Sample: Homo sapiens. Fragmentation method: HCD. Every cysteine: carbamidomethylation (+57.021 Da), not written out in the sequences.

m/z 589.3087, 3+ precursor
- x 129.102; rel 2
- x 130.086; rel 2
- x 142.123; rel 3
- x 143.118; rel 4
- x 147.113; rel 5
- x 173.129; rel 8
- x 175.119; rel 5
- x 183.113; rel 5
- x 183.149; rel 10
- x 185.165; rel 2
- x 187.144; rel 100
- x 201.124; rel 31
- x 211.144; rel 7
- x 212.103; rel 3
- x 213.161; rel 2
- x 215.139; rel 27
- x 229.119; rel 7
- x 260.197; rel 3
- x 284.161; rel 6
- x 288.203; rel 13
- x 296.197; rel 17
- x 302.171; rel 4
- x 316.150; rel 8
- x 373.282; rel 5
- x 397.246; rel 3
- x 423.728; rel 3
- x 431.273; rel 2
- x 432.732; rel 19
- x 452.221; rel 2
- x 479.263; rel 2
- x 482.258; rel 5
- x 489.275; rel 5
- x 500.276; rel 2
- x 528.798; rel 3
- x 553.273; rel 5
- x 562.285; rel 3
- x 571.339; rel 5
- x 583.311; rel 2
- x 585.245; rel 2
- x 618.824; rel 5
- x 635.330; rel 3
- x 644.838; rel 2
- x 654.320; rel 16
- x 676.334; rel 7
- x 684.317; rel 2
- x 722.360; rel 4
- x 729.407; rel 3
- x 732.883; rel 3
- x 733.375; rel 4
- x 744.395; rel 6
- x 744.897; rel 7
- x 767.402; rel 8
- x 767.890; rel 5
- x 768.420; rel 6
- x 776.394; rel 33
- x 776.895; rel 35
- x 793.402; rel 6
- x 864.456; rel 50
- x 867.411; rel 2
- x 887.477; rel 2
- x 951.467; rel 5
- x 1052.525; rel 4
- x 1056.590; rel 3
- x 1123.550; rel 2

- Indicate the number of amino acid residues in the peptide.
  It contains 18 residues.

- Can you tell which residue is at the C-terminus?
  That is glycine (G).

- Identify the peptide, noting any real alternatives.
  #1 TLSLDLATSAASGM(ox)KVQG (probable)

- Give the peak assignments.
  187.144 -> a2, 776.895 -> y16²⁺ isotope, 776.394 -> y16²⁺, 215.139 -> b2, 767.402 -> y16-H2O²⁺, 676.334 -> y14²⁺, 744.897 -> y16-CH4SO²⁺ isotope, 744.395 -> y16-CH4SO²⁺, 284.161 -> b3-H2O, 793.402 -> y8, 618.824 -> y13²⁺, 951.467 -> y10, 553.273 -> y12-H2O²⁺, 767.890 -> y16-NH3²⁺, 302.171 -> b3, 1052.525 -> y11, 722.360 -> y7, 562.285 -> y12²⁺, 635.330 -> y6, 732.883 -> y15²⁺, 397.246 -> b4-H2O, 583.311 -> precursor-H2O³⁺, 431.273 -> y4, 1123.550 -> y12

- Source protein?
  Protocadherin-12 (PCDH12, Q9NPG4), residues 1145 to 1162.

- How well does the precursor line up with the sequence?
  Calc. m/z 589.3049, error +6.5 ppm.

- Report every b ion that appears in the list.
  b2 and b3.